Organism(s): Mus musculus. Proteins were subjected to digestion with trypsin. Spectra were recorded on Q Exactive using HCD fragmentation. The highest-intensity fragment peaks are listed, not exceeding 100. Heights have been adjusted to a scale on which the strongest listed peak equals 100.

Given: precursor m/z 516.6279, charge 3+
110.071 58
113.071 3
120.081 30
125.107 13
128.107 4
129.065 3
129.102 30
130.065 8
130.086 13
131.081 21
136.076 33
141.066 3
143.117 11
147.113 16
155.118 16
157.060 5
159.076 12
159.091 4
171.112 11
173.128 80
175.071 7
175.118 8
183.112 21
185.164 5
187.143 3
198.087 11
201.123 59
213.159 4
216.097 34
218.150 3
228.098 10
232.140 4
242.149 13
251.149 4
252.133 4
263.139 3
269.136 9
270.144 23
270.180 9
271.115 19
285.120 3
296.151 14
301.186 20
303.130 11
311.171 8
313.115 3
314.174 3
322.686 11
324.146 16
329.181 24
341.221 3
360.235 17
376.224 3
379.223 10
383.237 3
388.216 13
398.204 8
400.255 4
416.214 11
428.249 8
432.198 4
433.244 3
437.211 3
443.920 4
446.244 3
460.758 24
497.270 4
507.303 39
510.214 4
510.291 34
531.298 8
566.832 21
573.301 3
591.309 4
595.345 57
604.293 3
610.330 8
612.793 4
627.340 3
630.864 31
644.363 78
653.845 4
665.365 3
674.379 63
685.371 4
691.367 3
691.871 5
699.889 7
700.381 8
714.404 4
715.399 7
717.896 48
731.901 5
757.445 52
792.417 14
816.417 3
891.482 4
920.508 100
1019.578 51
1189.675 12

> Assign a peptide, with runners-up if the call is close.
LSSAGLVYLHFGRK (near certain)

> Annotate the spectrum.
147.113 -> y1 | 360.235 -> y3 | 507.303 -> y4 | 644.363 -> y5 | 322.686 -> y5++ | 757.445 -> y6 | 379.223 -> y6++ | 920.508 -> y7 | 460.758 -> y7++ | 1019.578 -> y8 | 510.291 -> y8++ | 566.832 -> y9++ | 1189.675 -> y10 | 595.345 -> y10++ | 630.864 -> y11++ | 674.379 -> y12++ | 717.896 -> y13++ | 201.123 -> b2 | 416.214 -> b5 | 129.102 -> y1-H2O | 130.086 -> y1-NH3 | 627.340 -> y5-NH3 | 314.174 -> y5-NH3++ | 183.112 -> b2-H2O | 270.144 -> b3-H2O | 398.204 -> b5-H2O | 173.128 -> a2 | 388.216 -> a5 | 129.065 -> AG internal | 131.081 -> SA-CO internal | 141.066 -> SA-H2O internal | 143.117 -> GL-CO internal | 157.060 -> SS-H2O internal | 159.076 -> SA internal | 171.112 -> GL internal | 175.071 -> SS internal | 185.164 -> LV-CO internal | 198.087 -> SAG-H2O internal | 213.159 -> LV internal | 216.097 -> SAG internal | 242.149 -> AGL internal | 251.149 -> LH internal | 263.139 -> VY internal | 270.180 -> GLV internal | 303.130 -> SSAG internal | 329.181 -> SAGL internal | 341.221 -> AGLV internal | 376.224 -> LVY internal | 433.244 -> GLVY internal | 110.071 -> imm. H | 120.081 -> imm. F | 136.076 -> imm. Y

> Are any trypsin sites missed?
The chain stayed uncut after R13, which makes 1.

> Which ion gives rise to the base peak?
At m/z 920.508: y7, corresponding to the last 7 residues (YLHFGRK), charge 1+.

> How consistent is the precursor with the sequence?
We calculate m/z 516.6279, so the error is -0.1 ppm.

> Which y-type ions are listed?
y1, y3, y4, y5, y6, y7, y8, y9, y10, y11, y12 and y13.